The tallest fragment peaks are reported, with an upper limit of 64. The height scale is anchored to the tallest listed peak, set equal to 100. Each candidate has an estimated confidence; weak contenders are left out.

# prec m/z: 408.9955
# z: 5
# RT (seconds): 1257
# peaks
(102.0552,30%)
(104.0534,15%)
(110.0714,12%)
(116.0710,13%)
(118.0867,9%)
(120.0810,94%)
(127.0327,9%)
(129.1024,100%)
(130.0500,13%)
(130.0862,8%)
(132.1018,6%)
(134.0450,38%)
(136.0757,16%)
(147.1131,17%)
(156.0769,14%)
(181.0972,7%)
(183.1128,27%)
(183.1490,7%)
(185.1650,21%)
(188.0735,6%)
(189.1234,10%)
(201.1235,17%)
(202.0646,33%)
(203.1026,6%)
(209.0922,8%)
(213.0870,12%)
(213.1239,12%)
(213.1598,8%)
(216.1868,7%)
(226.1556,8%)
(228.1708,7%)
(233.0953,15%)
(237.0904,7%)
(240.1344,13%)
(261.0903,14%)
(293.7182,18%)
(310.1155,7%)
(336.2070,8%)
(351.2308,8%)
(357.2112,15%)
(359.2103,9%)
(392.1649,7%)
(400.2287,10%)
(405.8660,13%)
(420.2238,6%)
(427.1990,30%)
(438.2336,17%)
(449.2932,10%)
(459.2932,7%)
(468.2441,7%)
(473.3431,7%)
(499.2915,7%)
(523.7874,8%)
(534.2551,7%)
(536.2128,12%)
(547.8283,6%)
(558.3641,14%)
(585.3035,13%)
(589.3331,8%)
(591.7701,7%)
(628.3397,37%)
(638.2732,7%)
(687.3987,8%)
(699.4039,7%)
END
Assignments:
* 102.0552 = immonium E
* 104.0534 = immonium M
* 110.0714 = immonium H
* 120.0810 = immonium F
* 228.1708 = b2
* 237.0904 = y2
* 357.2112 = b3
* 427.1990 = y11^3
* 468.2441 = b4-H2O
* 534.2551 = y9^2
* 591.7701 = y10^2
Suggested sequence: KVEEEFPDLSKHNNHM(ox)A
Certainty: 0.90
Close rivals: none
Molecular formula: C87H133N25O30S | Monoisotopic mass: 2039.9371 Da | Mass error: +2.0 ppm | Source protein: creatine kinase (C7ASM1) | Position in protein: 15-31 | Precursor neutral mass: 2039.941 Da | Residues the ladder does not order: K1-V2, E4-F6, L9-H15, M16-A17

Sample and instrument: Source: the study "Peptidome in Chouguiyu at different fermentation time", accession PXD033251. Taxon: Siniperca chuatsi. Recorded for this sample: material: fermented fish (Chouguiyu); treatment: spontaneous fermentation; time: 8 days fermentation; extract: peptide extract (0.01 M HCl, ethanol deproteinised). No protease was added before measurement. Instrument: Q Exactive HF, HCD.